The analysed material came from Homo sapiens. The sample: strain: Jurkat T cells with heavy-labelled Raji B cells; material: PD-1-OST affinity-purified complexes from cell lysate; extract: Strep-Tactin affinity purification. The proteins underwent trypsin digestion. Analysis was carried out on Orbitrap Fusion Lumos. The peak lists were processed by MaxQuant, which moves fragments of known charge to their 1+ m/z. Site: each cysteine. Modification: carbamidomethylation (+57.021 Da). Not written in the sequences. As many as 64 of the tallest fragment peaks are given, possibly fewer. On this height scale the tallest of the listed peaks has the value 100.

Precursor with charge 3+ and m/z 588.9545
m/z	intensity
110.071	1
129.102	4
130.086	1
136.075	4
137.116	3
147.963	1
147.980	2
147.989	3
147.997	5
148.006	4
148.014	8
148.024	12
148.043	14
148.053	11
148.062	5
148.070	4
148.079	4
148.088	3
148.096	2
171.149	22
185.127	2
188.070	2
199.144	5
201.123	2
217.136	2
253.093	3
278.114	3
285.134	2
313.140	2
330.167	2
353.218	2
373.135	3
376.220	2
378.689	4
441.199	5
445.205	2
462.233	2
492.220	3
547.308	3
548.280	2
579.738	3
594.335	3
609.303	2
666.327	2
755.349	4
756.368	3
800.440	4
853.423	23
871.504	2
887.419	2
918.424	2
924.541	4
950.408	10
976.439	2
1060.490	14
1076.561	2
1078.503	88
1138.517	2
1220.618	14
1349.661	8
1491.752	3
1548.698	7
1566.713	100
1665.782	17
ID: VVGCEGSSK(+8)PFFYNR(+10) - secure, 99%
Mods: a heavy SILAC label on K9 and a heavy SILAC label on R15
Precursor error: -0.2 ppm
Matched intensity: 47%
Backbone bonds with an ion: 11 of 14
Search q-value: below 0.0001
Order taken from the database: G6-S7, S8-K9, Y13-N14
Peak labels: 136.075: imm(Y), 171.149: a2, 185.127: y1, 199.144: b2, 278.114: int. YN, 378.689: y5++, 445.205: y3-NH3, 462.233: y3, 609.303: y4, 666.327: y11-H2O++, 755.349: y12++, 756.368: y5, 853.423: y6, 1076.561: y8, 1220.618: y10, 1349.661: y11, 1548.698: y13-H2O, 1566.713: y13, 1665.782: y14